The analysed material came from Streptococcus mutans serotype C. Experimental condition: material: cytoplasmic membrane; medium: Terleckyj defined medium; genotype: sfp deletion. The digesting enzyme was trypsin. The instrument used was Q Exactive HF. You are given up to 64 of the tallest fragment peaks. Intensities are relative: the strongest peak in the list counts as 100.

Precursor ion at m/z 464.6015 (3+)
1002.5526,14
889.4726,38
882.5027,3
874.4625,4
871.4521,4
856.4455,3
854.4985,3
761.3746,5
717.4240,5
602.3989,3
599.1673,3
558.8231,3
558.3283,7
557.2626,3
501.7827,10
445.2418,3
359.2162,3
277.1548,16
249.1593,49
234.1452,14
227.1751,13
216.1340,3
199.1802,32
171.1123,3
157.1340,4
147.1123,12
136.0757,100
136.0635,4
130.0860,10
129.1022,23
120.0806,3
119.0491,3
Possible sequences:
1. YLLLGDDRIVSK (confidence 99%)
Chemical formula: C63H106N16O19
Precursor error: +0.5 ppm
Share of listed intensity explained: 89%
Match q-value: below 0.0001
Taxon: Streptococcus mutans
Assignments: y1+ +K = 147.1123, y2+ +S = 234.1452, y5+ +RIV = 602.3989, y6+ +D = 717.4240, y6++ = 359.2162, y8+ +GD = 889.4726, y8++ = 445.2418, y9+ +L = 1002.5526, y9++ = 501.7827, y10++ +L = 558.3283, b2+ +YL = 277.1548, y1-H2O+ = 129.1022, y1-NH3+ = 130.0860, y2-H2O+ = 216.1340, a2+ = 249.1593, int(LG) = 171.1123, int(LL-CO) = 199.1802, int(LL) = 227.1751, imm(Y) = 136.0757